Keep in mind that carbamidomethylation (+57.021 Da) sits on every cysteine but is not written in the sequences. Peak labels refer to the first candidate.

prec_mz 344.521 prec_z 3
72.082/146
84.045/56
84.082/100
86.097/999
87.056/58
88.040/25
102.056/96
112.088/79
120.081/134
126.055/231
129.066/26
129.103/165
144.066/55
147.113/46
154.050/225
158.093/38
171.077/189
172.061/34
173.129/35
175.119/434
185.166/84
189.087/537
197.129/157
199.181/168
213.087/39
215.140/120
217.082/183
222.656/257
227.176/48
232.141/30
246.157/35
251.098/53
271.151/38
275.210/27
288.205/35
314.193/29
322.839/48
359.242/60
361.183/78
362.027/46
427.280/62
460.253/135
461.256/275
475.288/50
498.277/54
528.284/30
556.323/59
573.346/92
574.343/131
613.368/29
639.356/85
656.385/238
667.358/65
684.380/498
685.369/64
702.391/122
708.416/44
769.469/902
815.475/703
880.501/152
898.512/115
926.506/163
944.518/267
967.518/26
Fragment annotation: 175.119 = y1, 222.656 = y3^2, 573.346 = y4, 702.391 = y5, 815.475 = y6, 944.518 = y7, 217.082 = b2, 158.093 = y1-NH3, 314.193 = y2-NH3, 427.280 = y3-NH3, 556.323 = y4-NH3, 684.380 = y5-H2O, 685.369 = y5-NH3, 926.506 = y7-H2O, 189.087 = a2, 84.045 = imm E-H2O, 86.097 = imm L/I, 102.056 = imm E, 112.088 = imm R-NH3
Ranking:
* SEIT(+27.99)ELRR	high, 90%
PTMs: formylation on T4; Monoisotopic mass: 1030.5407 Da; Explained intensity: 49%; Bonds covered: 6 of 7; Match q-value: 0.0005; From protein: Keratin, type I cytoskeletal 10 (KRT10, P13645); Protein's organism: Homo sapiens

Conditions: The sample under study is from Sordaria macrospora. Sample conditions: material: mycelium; medium: Sordaria Westergaard's medium with 50 nM biotin and 40 mg/L arginine; time: 4 days growth; treatment: biotin boost 10 µM, 30 min; extract: biotin affinity purification (Strep-Tactin). Enzyme: trypsin. These spectra were measured on Q Exactive HF. Multiply charged fragments may be listed at their singly charged m/z, since the data were charge-deconvoluted.